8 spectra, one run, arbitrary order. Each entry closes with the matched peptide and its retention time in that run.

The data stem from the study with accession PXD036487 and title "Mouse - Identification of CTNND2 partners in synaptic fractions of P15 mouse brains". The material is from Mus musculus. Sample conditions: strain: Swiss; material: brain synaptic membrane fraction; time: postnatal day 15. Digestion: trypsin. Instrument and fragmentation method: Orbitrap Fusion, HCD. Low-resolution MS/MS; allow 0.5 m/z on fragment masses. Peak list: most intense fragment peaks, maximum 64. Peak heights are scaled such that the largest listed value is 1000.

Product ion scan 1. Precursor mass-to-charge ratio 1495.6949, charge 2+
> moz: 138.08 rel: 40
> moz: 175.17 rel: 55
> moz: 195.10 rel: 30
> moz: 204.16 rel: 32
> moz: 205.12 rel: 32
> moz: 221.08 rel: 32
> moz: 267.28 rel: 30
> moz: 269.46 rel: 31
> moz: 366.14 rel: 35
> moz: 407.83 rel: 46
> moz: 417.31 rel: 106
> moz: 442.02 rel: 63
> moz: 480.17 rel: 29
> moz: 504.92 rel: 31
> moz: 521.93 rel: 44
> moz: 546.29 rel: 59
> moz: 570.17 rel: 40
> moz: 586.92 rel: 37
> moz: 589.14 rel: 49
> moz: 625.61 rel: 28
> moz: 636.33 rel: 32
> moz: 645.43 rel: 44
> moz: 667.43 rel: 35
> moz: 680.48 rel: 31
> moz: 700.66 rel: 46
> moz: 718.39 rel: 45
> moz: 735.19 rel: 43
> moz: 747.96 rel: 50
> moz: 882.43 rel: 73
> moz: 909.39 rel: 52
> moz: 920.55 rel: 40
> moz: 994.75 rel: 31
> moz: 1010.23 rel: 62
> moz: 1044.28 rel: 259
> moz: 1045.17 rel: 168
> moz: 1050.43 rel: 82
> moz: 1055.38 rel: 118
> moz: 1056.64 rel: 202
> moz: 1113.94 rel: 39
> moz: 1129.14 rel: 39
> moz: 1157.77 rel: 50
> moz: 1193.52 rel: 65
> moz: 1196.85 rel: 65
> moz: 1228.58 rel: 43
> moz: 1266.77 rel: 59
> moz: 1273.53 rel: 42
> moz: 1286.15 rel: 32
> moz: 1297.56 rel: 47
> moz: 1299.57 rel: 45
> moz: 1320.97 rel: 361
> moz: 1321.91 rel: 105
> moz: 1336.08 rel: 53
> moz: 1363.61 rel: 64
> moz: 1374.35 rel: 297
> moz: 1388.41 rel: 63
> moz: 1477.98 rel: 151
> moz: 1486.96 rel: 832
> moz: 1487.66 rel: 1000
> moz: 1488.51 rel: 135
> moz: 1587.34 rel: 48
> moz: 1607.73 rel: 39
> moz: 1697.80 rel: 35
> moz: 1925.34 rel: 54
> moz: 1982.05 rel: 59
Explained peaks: y1 175.17, y3 417.31, y4 546.29, y5 645.43, y7 909.39, y8 1056.64, y10 1299.57, y18++ 1055.38, y21++ 1266.77, y23++ 1374.35, b7 882.43, b12 1363.61, b5-NH3 589.14, b6-NH3 718.39, b9-NH3 1050.43, parent-H2O++ 1486.96, parent-NH3++ 1487.66
Best candidate: QDSQFEFKGPQAAQEQDFYTVELER, very high, 99%
tR = 73.5 min

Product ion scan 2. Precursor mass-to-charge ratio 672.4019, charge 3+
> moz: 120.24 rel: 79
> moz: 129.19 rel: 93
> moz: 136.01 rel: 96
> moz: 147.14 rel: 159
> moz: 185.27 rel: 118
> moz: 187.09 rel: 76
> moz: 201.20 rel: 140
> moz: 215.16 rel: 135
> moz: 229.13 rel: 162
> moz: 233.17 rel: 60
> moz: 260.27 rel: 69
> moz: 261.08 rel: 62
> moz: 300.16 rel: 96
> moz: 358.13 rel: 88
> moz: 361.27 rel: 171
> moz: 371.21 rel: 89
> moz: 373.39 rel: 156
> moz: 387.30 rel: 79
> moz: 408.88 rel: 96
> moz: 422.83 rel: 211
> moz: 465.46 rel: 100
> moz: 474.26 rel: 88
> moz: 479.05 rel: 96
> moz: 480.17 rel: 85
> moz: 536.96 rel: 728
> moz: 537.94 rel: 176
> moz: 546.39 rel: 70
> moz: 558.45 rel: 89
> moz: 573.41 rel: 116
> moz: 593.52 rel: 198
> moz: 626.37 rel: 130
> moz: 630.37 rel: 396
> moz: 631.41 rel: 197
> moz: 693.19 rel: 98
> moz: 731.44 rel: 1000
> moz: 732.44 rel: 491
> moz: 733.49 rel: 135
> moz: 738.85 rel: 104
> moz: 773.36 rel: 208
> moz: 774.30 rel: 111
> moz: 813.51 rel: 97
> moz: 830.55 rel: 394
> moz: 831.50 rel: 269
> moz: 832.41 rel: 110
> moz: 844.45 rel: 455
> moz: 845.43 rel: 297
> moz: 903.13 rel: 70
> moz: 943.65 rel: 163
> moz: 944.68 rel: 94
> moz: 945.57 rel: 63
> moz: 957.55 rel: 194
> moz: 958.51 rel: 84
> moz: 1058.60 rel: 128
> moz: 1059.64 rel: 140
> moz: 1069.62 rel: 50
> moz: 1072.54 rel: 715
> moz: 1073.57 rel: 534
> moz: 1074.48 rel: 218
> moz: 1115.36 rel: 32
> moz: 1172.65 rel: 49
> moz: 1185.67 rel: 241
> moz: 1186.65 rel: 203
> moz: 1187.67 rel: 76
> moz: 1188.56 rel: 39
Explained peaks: y1 147.14, y2 260.27, y3 361.27, y4 474.26, y5 573.41, y6 630.37, y7 731.44, y8 830.55, y9 943.65, y10 1058.60, b6 626.37, b7 773.36, b7++ 387.30, b8 844.45, b8++ 422.83, b9 957.55, b10 1072.54, b10++ 536.96, b11 1185.67, b11++ 593.52, y8-NH3 813.51, b2 or y1-H2O 129.19, Imm-F 120.24, y6 M+1 631.41, y7 M+1 732.44, b7 M+1 774.30, y8 M+1 831.50, b8 M+1 845.43, y9 M+1 944.68, b9 M+1 958.51, b10 M+1 1073.57, b11 M+1 1186.65
Best candidate: AGVRELFALDLVTGVLTIK, very high, 99%
tR = 106.7 min

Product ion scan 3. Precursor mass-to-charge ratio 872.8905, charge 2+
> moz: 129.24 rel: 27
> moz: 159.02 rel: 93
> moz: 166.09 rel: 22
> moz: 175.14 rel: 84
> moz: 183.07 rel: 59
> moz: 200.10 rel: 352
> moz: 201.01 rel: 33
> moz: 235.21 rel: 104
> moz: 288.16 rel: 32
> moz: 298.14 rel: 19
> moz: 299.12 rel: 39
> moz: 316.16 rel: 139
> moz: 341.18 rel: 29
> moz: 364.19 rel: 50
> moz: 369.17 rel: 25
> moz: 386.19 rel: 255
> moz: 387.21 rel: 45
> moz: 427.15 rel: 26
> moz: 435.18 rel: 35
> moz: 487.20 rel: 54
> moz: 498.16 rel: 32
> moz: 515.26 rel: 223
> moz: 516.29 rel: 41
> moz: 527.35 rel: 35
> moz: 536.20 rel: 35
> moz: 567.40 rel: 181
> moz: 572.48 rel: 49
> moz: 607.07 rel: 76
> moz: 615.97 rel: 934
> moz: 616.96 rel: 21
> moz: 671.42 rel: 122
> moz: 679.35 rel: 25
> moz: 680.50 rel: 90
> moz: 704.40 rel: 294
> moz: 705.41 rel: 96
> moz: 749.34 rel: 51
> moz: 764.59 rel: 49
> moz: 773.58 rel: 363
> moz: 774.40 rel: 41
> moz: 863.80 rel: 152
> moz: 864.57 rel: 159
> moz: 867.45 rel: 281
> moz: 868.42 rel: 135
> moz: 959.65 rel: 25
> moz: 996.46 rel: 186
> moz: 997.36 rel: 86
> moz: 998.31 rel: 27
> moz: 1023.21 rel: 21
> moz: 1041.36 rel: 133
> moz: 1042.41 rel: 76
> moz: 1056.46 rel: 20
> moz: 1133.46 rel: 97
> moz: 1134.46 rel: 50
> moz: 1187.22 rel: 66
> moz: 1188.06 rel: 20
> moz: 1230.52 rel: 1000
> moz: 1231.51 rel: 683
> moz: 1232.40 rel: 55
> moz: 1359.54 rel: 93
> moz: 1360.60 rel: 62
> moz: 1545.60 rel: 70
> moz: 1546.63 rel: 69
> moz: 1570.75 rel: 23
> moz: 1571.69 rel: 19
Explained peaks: y1 175.14, y3 435.18, y4 536.20, y6 704.40, y7 867.45, y8 996.46, y9 1133.46, y9++ 567.40, y10 1230.52, y10++ 615.97, y11 1359.54, y11++ 680.50, y12 1545.60, y12++ 773.58, b2 200.10, b3 386.19, b4 515.26, b6 749.34, b8 1041.36, b13 1570.75, y11-H2O++ 671.42, b2-NH3 183.07, b3-NH3 369.17, b4-NH3 498.16, a4 487.20, parent-H2O++ 863.80, Imm-W 159.02, b3 M+1 387.21, b4 M+1 516.29, y6 M+1 705.41, y7 M+1 868.42, y8 M+1 997.36, b8 M+1 1042.41, y9 M+1 1134.46, y10 M+1 1231.51, y11 M+1 1360.60, y12 M+1 1546.63, b13 M+1 1571.69
Best candidate: AQWEPHEYPATMER, very high, 99%
tR = 36.9 min

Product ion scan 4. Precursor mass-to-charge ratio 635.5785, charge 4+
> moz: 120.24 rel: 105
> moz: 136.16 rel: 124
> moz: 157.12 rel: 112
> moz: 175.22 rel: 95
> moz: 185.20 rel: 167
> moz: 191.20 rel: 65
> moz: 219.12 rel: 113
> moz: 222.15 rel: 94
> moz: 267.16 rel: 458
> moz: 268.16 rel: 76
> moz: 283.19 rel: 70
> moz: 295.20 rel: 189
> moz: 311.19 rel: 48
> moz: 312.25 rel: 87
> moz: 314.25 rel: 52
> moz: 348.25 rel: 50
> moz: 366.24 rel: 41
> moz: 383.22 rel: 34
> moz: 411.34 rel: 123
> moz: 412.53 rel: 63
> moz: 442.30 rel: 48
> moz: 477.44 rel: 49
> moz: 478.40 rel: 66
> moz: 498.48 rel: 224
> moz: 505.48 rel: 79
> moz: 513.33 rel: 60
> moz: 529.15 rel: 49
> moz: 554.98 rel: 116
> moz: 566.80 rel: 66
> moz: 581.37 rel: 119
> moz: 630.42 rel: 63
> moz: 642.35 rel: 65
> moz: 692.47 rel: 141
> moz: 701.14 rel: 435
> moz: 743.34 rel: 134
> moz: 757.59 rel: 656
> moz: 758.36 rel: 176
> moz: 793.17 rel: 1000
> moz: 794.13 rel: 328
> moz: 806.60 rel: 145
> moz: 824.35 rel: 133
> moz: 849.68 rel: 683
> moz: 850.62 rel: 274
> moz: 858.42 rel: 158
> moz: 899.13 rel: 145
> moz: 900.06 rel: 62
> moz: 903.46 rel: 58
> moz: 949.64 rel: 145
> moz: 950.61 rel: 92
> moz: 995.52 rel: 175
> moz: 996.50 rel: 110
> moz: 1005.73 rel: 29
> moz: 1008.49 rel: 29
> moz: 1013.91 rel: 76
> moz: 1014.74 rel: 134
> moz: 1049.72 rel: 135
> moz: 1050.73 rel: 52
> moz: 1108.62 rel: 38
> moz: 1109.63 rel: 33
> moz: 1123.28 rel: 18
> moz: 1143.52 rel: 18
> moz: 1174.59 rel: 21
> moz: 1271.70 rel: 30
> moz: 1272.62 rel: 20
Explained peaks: y1 175.22, y2 312.25, y3 411.34, y5 581.37, y7 858.42, y8 995.52, y8++ 498.48, y9 1108.62, y9++ 554.98, y10 1271.70, y11++ 701.14, y12++ 757.59, y13++ 793.17, y14++ 849.68, y15++ 899.13, y16++ 949.64, y18++ 1049.72, b3 442.30, b4 513.33, b5 642.35, b6 743.34, y1-H2O 157.12, b7-H2O 824.35, a2 267.16, b2 or y2-NH3 295.20, Imm-F 120.24, Imm-Y 136.16, y8 M+1 996.50, y9 M+1 1109.63, y10 M+1 1272.62
Best candidate: MYFAETVLALEYLHNYGIVHR, very high, 99%
tR = 93.7 min

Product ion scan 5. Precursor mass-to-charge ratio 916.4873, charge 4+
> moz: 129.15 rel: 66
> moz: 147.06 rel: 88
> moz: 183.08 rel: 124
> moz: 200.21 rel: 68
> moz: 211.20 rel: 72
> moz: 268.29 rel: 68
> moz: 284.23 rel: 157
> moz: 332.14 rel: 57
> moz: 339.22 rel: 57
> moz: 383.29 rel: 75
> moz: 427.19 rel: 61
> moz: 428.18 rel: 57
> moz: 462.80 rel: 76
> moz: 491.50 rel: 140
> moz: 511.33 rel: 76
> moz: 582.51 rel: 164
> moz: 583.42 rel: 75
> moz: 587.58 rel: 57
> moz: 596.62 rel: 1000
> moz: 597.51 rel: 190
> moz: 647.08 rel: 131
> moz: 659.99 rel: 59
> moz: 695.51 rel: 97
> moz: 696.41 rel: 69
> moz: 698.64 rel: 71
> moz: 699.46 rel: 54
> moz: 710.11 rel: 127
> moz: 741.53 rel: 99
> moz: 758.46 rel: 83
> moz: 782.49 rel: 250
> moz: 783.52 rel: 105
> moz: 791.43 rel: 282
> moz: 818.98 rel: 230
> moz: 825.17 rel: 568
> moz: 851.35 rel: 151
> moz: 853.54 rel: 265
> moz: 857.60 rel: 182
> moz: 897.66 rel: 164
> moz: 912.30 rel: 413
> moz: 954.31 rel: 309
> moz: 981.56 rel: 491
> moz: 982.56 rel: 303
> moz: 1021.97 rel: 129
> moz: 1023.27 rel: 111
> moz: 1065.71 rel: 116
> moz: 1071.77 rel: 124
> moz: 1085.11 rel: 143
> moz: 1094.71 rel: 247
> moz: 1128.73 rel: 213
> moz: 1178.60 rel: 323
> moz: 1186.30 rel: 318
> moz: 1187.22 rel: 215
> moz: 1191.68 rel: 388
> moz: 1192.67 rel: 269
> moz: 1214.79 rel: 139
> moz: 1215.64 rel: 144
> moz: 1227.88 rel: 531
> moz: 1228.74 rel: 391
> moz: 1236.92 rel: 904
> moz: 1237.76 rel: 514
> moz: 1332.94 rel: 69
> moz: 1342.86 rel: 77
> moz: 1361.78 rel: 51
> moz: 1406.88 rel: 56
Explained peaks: y1 147.06, y2 284.23, y3 383.29, y4 511.33, y5 582.51, y6 695.51, y7 782.49, y8 853.54, y8++ 427.19, y9++ 462.80, y10 981.56, y10++ 491.50, y11 1094.71, y12 1191.68, y12++ 596.62, y13++ 647.08, y20++ 1065.71, b6 741.53, b12++ 710.11, b15++ 897.66, b16++ 954.31, b19++ 1128.73, b20++ 1186.30, b20+++ 791.43, b21++ 1236.92, b21+++ 825.17, y1-H2O 129.15, b2-NH3 211.20, b21-H2O++ 1227.88, b23-H2O++ 1332.94, a2 200.21, parent-H2O++++ 912.30, y5 M+1 583.42, y7 M+1 783.52, y10 M+1 982.56, y12 M+1 1192.67
Best candidate: QVIREDLGKEIHDLFLSFDDTPLGAASLAQVHK, very high, 99%
tR = 98.0 min

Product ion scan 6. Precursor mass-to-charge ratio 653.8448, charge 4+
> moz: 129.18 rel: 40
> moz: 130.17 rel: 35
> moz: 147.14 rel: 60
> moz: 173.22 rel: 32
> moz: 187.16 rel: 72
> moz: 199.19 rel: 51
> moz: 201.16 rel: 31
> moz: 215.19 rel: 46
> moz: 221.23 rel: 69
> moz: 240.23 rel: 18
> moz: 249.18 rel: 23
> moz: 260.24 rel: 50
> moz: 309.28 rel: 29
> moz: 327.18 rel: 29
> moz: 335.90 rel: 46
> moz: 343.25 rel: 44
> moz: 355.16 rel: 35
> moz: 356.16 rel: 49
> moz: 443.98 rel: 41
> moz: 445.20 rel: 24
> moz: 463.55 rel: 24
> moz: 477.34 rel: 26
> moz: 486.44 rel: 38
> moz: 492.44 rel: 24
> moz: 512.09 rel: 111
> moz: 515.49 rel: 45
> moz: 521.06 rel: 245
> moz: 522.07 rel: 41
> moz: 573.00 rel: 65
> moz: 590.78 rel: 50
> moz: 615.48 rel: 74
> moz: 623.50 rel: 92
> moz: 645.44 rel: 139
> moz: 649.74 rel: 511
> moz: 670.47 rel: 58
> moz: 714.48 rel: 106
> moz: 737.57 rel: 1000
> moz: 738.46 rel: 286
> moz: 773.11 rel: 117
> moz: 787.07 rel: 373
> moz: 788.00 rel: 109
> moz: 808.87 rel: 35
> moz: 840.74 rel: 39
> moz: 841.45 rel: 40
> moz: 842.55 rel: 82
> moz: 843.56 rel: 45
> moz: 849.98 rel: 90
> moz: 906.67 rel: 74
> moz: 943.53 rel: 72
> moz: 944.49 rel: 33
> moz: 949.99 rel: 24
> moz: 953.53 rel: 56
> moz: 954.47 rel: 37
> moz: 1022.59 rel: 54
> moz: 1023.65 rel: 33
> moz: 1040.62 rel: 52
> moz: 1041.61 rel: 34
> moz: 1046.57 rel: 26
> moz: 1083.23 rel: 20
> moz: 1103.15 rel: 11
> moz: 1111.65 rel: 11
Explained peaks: y1 147.14, y2 260.24, y4 486.44, y5 615.48, y6 714.48, y7 842.55, y8 943.53, y9 1040.62, y9++ 521.06, y15++ 849.98, b2 215.19, b11++ 623.50, b13++ 737.57, b14++ 787.07, b17++ 949.99, y1-H2O 129.18, y9-H2O 1022.59, parent-H2O++++ 649.74, y7 M+1 843.56, y8 M+1 944.49, y9 M+1 1041.61
Best candidate: LTGRDFSHDDTLDVPTQVELLIK, very high, 99%
tR = 79.7 min

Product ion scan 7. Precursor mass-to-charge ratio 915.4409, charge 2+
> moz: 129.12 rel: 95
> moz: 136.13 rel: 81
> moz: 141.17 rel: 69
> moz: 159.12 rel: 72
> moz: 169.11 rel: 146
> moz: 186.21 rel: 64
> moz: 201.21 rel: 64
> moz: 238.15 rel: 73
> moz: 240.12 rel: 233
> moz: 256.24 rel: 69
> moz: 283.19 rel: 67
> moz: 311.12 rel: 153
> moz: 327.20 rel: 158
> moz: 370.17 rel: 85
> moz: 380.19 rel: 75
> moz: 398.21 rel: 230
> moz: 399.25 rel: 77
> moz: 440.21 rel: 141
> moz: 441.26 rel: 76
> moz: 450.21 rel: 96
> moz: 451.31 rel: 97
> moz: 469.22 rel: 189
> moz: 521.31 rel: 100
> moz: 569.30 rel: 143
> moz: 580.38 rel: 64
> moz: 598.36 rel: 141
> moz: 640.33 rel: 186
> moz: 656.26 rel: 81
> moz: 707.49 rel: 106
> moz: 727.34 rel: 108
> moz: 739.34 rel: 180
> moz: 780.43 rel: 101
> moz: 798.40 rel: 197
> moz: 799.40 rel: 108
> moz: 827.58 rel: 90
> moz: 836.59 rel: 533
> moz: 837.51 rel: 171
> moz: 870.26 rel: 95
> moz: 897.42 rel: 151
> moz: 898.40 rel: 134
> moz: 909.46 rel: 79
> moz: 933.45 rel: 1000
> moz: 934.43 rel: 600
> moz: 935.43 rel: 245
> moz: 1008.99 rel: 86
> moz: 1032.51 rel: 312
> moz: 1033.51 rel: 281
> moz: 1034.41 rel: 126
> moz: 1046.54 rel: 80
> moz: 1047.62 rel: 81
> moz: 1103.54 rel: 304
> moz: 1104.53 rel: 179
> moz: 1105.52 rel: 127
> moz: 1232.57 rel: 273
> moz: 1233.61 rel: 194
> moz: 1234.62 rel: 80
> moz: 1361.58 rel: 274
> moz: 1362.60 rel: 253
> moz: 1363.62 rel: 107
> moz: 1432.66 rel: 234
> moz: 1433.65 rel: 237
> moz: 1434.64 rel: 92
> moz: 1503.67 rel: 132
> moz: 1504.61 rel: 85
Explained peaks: y4 450.21, y5 521.31, y6 707.49, y8 933.45, y9 1032.51, y10 1103.54, y11 1232.57, y12 1361.58, y13 1432.66, y14 1503.67, y16++ 836.59, b3 256.24, b4 327.20, b5 398.21, b6 469.22, b7 598.36, b8 727.34, b9 798.40, b10 897.42, y1-H2O 129.12, y16-H2O++ 827.58, b2-H2O 141.17, b3-H2O 238.15, b5-H2O 380.19, b6-H2O 451.31, b7-H2O 580.38, b9-H2O 780.43, a5 370.17, b5 M+1 399.25, b9 M+1 799.40, y8 M+1 934.43, y10 M+1 1104.53, y11 M+1 1233.61, y13 M+1 1433.65, y14 M+1 1504.61
Best candidate: ASPAAAEEAVPEWASCLK, very high, 99%
tR = 75.4 min

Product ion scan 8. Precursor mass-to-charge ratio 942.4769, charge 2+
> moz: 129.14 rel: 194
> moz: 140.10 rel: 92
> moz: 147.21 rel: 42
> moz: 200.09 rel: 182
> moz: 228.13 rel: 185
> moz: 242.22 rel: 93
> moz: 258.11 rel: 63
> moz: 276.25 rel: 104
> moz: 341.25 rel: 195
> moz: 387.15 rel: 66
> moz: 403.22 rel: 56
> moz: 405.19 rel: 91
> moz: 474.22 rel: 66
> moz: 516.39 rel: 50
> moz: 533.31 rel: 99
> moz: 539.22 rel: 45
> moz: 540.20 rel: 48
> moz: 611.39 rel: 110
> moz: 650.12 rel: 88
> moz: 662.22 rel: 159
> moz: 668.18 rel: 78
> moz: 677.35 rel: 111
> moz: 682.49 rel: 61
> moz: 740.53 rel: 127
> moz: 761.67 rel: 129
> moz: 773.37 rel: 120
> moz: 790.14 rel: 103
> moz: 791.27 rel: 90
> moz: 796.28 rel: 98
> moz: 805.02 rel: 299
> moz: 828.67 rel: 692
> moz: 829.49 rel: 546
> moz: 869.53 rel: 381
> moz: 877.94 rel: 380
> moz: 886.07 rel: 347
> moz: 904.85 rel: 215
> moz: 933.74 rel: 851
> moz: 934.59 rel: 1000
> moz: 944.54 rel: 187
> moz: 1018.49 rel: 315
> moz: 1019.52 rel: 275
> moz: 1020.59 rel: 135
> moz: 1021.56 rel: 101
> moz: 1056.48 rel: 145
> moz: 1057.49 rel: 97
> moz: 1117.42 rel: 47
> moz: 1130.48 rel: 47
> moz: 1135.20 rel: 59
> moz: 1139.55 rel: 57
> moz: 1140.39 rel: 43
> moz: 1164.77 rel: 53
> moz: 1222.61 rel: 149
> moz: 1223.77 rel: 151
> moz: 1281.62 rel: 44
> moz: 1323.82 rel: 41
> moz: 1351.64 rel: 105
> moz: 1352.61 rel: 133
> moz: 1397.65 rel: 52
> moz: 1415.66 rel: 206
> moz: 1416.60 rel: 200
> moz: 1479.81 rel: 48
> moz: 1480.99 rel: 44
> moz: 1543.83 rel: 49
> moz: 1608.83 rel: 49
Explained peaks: y1 147.21, y2 276.25, y3 405.19, y4 533.31, y5 662.22, y11 1415.66, y12 1543.83, y13++ 828.67, b2 228.13, b3 341.25, b10 1222.61, b11 1351.64, b12 1479.81, b12++ 740.53, b13 1608.83, b13++ 805.02, b14++ 869.53, y1-H2O 129.14, y2-H2O 258.11, y3-H2O 387.15, y6-H2O 773.37, y11-H2O 1397.65, a2 200.09, a11 1323.82, parent-H2O++ 933.74, y11 M+1 1416.60, b12 M+1 1480.99
Best candidate: NILKPRNEQEEQEEK, very high, 99%
tR = 18.0 min